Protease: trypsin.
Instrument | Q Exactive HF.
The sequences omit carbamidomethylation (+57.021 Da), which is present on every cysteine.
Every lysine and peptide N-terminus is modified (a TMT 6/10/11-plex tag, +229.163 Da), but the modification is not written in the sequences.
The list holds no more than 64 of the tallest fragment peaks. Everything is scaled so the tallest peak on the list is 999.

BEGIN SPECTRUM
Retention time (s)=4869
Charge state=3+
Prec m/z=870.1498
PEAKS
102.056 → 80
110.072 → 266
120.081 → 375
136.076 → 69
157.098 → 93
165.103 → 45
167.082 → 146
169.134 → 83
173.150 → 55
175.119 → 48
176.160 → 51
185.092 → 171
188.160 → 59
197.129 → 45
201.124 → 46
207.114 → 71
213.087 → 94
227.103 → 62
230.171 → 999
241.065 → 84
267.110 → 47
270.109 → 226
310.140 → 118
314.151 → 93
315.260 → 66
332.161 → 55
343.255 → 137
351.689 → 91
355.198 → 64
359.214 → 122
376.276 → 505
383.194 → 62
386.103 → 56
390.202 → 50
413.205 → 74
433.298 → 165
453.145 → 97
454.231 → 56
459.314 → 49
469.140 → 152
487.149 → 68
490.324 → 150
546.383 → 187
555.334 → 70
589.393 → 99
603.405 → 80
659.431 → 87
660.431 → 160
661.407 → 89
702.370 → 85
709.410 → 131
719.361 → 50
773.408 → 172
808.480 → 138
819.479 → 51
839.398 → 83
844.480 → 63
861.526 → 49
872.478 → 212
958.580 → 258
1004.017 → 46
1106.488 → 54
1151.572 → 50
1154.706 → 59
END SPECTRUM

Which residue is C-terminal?
Residue: lysine (K).

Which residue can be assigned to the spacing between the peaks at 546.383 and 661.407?
The gap equals 115.024 and corresponds to aspartate (D), which has a residue mass of 115.027.

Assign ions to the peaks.
376.276,y1 +K
433.298,y2 +G
546.383,y3 +L
661.407,y4 +D
861.526,y6 +SL
958.580,y7 +P
1154.706,y9 +PV
359.214,b1 +E
555.334,b3 +PV
702.370,b4 +M[Oxidation]
773.408,b5 +A
872.478,b6 +V
709.410,b5-64
808.480,b6-64
844.480,a6
270.109,int PGD
383.194,int PGDL
413.205,int PSLD
454.231,int PGDLA
102.056,immonium E
230.171,tag ion

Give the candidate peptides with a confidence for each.
EPVM[Oxidation]AVPGDLAEPVPSLDLGK
Reliability: very high, 99%
Also possible: none

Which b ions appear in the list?
b1, b3, b4, b5 and b6.

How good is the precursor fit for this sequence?
Since the calculated m/z is 870.1485, the error works out to +1.5 ppm.

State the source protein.
Myozenin-3 (Myoz3, Q8R4E4), residues 8 to 28.